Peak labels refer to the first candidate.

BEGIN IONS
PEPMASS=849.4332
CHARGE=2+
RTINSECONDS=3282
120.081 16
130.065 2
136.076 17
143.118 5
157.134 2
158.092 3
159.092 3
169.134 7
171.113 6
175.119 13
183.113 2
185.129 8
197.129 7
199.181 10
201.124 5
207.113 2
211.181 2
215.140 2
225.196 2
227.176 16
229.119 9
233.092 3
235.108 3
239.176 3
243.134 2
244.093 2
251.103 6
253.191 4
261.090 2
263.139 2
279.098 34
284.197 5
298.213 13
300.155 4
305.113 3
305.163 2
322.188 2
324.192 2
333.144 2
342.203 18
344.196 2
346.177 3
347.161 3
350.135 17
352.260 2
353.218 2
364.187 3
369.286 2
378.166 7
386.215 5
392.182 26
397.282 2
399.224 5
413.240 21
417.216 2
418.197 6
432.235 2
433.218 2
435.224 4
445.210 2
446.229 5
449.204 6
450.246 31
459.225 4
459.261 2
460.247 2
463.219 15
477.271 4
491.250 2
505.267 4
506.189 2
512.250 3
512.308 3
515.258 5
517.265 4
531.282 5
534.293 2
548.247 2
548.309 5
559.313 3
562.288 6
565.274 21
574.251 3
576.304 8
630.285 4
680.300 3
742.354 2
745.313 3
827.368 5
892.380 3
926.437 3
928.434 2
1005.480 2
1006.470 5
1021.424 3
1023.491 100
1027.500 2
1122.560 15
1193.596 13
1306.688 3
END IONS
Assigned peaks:
ion	m/z
y1	175.119
y2	322.188
y3	450.246
y4	565.274
y5	680.300
y6	827.368
y7	926.437
y8	1023.491
y8^2	512.250
y9	1122.560
y10	1193.596
y11	1306.688
b2	279.098
b3	392.182
b4	505.267
b5	576.304
y1-17	158.092
y2-17	305.163
y3-18	432.235
y3-17	433.218
y4-17	548.247
y8-18	1005.480
y8-17	1006.470
b2-18	261.090
a2	251.103
a3	364.187
a4	477.271
a5	548.309
internal AV-28	143.118
internal LA-28	157.134
internal VP-28	169.134
internal AV	171.113
internal LA	185.129
internal VP	197.129
internal LL-28	199.181
internal DL-28	201.124
internal LL	227.176
internal DL	229.119
internal DQ	244.093
internal LAV	284.197
internal LLA	298.213
internal DLL	342.203
internal PVF	344.196
internal LLAV	397.282
internal DLLA	413.240
internal PVFD	459.225
internal FDDQ	506.189
internal PVFDD	574.251
imm. F	120.081
imm. Y	136.076
Hits:
#1 YDLLAVPVFDDQFR, probability 99%
Modified residues: none | Chemical formula: C80H116N18O23 | Calculated monoisotopic mass: 1696.8461 Da | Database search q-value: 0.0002 | Protein: Magnesium transporter MgtE (mgtE, A0AAW4B1J5) | Species: Vibrio anguillarum | Neutral mass: 1696.852 Da

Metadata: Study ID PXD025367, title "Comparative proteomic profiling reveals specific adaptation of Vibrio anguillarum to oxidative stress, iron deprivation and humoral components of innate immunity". Source species: Vibrio anguillarum. Protein cleavage by trypsin. Precursors were fragmented using HCD; instrument: Q Exactive.